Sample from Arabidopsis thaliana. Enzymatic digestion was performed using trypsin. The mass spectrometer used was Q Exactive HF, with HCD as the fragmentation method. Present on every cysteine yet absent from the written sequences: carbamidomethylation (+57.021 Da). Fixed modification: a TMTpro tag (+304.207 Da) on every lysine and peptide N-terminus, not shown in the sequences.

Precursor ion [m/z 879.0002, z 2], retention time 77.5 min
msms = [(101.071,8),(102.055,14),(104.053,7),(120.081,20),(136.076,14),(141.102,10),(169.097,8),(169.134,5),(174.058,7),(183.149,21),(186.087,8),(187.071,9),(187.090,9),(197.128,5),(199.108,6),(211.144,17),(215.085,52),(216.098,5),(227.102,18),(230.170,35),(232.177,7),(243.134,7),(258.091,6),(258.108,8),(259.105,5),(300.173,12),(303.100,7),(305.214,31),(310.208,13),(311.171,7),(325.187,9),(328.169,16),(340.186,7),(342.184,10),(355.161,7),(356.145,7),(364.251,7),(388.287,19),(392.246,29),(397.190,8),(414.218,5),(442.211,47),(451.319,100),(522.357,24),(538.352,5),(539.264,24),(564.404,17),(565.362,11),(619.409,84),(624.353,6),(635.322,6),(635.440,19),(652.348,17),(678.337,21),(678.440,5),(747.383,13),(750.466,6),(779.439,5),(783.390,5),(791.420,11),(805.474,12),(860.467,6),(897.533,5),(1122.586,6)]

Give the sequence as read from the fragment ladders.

The neutral mass is 1755.986 Da for the 2+ precursor at m/z 879.0002.

y ions in order from the C-terminus, measured from water plus a proton (19.018):
y1 451.319: +432.301 = K(+304.21)
y2 564.404: +113.085 = L/I
y3 635.440: +71.036 = A
y4 750.466: +115.026 = D
y5 897.533: +147.067 = F
What remains between the final y ion and the whole peptide (MH+)? 859.46 = an open gap

Start at 1.007 (a proton) and follow the b series from the N-terminus:
b1 392.246: +391.239 = S with the terminal +304.21
b(n) 747.383: +355.137 = an open gap
b(n) 860.467: +113.084 = L/I

The steps fix S{355.137}LFDALK, where a mass stands for residues that they leave open. Mass does not tell L from I, so L stands for either.

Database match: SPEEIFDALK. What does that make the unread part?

355.137 Da is PEE, whose residues add up to 355.138.
The whole peptide comes to 1755.990 Da, against 1755.986 measured.

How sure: 99%
Fragment annotation: 102.055 is imm E, 120.081 is imm F, 305.214 is tag ion, 356.145 is internal-PEE, 364.251 is a1, 392.246 is b1, 451.319 is y1, 564.404 is y2, 635.440 is y3, 747.383 is b4, 750.466 is y4, 860.467 is b5, 897.533 is y5